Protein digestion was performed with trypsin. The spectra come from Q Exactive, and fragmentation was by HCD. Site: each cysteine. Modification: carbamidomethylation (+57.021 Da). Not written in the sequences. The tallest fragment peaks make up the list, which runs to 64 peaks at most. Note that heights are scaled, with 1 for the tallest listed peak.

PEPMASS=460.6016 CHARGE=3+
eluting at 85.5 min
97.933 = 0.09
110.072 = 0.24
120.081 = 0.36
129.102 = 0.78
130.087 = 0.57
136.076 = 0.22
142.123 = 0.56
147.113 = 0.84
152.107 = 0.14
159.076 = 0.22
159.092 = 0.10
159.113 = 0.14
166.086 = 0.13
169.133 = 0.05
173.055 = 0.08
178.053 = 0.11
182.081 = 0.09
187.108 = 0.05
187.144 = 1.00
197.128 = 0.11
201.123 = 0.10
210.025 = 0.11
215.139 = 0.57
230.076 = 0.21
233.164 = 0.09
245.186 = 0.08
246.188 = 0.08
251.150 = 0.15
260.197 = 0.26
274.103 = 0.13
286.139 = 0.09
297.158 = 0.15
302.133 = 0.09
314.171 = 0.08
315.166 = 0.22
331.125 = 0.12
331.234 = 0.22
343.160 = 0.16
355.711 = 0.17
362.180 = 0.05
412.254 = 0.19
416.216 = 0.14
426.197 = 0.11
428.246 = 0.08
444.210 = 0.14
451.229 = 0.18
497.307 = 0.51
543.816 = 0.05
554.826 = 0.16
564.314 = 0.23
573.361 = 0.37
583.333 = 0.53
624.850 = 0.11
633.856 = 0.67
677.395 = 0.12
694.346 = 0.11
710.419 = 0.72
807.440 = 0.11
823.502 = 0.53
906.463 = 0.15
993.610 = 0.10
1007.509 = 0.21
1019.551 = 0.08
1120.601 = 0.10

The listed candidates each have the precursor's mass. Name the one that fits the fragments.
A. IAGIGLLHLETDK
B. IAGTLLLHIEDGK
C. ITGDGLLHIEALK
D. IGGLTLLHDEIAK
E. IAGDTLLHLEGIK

It is C, ITGDGLLHIEALK.

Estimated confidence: confident
Peaks accounted for: 147.113 [y1 +K] | 260.197 [y2 +L] | 331.234 [y3 +A] | 573.361 [y5 +IE] | 710.419 [y6 +H] | 355.711 [y6^2] | 823.502 [y7 +L] | 412.254 [y7^2] | 993.610 [y9 +GL] | 497.307 [y9^2] | 554.826 [y10^2 +D] | 583.333 [y11^2 +G] | 633.856 [y12^2 +T] | 215.139 [b2 +IT] | 444.210 [b5 +GDG] | 807.440 [b8 +LLH] | 1120.601 [b11 +IEA] | 129.102 [y1-H2O] | 130.087 [y1-NH3] | 624.850 [y12-H2O^2] | 197.128 [b2-H2O] | 426.197 [b5-H2O] | 187.144 [a2] | 416.216 [a5] | 159.076 [TG internal] | 173.055 [GD internal] | 230.076 [GDG internal] | 251.150 [LH internal] | 274.103 [TGD internal] | 286.139 [DGL internal] | 314.171 [IEA internal] | 331.125 [TGDG internal] | 343.160 [GDGL internal] | 451.229 [HIEA internal] | 110.072 [imm H]